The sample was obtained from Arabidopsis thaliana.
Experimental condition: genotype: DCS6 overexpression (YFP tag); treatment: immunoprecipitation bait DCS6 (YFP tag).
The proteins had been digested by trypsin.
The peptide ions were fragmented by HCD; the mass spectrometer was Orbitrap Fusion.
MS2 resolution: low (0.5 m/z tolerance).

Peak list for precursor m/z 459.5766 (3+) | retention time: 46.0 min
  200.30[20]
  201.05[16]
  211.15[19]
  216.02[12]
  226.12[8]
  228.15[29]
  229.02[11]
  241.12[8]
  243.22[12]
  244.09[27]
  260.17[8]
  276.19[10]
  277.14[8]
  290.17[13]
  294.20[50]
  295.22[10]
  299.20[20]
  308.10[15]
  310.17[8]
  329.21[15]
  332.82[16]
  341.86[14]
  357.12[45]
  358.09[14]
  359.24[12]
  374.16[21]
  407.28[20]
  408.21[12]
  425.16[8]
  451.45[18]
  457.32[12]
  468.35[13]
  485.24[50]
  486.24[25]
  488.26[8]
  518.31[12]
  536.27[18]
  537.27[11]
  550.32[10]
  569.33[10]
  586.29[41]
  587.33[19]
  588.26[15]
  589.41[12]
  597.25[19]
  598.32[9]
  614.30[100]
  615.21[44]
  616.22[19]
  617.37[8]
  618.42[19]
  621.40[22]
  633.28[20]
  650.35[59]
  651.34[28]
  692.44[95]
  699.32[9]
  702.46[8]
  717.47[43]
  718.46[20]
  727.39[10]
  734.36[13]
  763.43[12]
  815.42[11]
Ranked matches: {"AREQELNELFK": "99%"}
Formula: C60H97N17O20
Explained intensity: 41%
Cleavages seen: 8 of 10
Measured neutral mass: 1375.708 Da
Labelled peaks: b5 = 614.30 | y5 = 650.35 | y2 = 294.20 | b4 = 485.24 | b3 = 357.12 | b5 M+1 = 615.21 | b2 = 228.15 | y5 M+1 = 651.34 | y3 = 407.28 | b2-NH3 = 211.15 | y4 = 536.27 | a3 = 329.21 | b3 M+1 = 358.09 | y4-H2O = 518.31 | b4(2+) = 243.22 | y6 = 763.43 | b6 = 727.39 | y2-H2O = 276.19